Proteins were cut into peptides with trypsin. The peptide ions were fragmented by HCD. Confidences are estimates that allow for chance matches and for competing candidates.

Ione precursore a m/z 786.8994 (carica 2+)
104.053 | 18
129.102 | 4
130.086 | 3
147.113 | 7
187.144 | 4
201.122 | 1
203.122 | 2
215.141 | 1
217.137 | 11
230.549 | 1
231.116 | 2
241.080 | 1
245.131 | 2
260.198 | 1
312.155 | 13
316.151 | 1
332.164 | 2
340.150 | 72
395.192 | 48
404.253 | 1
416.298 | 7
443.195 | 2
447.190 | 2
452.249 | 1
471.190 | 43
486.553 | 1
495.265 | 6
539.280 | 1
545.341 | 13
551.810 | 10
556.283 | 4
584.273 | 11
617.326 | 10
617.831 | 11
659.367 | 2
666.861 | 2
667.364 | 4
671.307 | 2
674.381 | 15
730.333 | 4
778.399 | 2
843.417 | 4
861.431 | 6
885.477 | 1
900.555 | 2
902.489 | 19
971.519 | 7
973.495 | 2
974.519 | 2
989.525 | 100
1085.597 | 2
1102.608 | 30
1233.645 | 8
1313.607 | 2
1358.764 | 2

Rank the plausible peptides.
[Gln->pyro-Glu]-QEVMISDLEERLK
Certainty: very strong, 99%
Close rivals: none

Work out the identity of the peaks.
104.053 imm M | 129.102 y1-H2O | 130.086 y1-NH3 | 147.113 y1 | 201.122 int IS | 203.122 int VM-CO | 217.137 int MI-CO | 231.116 int VM | 241.080 b2 | 245.131 int MI | 260.198 y2 | 312.155 a3 | 316.151 int ISD | 332.164 int MIS | 340.150 b3 | 416.298 y3 | 443.195 a4 | 447.190 int MISD | 471.190 b4 | 495.265 y8^2 | 545.341 y4 | 551.810 y9^2 | 556.283 a5 | 584.273 b5 | 617.326 y10^2 | 617.831 y10^2 isotope | 666.861 y11^2 | 671.307 b6 | 674.381 y5 | 885.477 y7-NH3 | 902.489 y7 | 971.519 y8-H2O | 989.525 y8 | 1085.597 y9-NH3 | 1102.608 y9 | 1233.645 y10 | 1313.607 b11

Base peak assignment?
The peak at m/z 989.525 comes from y8, that is, the last 8 residues (SDLEERLK), charge 1+.